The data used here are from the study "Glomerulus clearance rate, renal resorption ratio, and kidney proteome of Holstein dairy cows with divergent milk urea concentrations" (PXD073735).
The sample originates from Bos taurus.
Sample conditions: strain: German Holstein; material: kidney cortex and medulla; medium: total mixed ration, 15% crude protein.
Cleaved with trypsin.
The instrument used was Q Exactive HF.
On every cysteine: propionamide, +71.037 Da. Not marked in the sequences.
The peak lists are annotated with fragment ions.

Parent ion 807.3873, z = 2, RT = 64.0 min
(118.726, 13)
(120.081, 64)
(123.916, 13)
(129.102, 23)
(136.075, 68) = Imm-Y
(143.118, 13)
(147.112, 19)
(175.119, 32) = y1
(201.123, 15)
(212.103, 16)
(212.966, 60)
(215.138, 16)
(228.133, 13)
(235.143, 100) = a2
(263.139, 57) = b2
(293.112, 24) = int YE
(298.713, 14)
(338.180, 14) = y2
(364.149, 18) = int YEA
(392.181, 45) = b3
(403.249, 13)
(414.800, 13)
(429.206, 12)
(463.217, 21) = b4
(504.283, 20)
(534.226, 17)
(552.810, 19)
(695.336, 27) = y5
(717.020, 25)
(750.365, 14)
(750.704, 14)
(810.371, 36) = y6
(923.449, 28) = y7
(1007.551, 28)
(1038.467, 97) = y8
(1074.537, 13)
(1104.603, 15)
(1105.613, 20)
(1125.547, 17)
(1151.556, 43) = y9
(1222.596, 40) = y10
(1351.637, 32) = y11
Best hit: VYEAIDLDVEEYR, almost certain
Mass error: -1.3 ppm | Intensity explained: 57% | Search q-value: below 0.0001 | Source protein: Carnosine dipeptidase 1 (CNDP1, F1MWP9) | Position in protein: 309-321 | Order not fixed by the main ion series: V1-Y2, V9-E11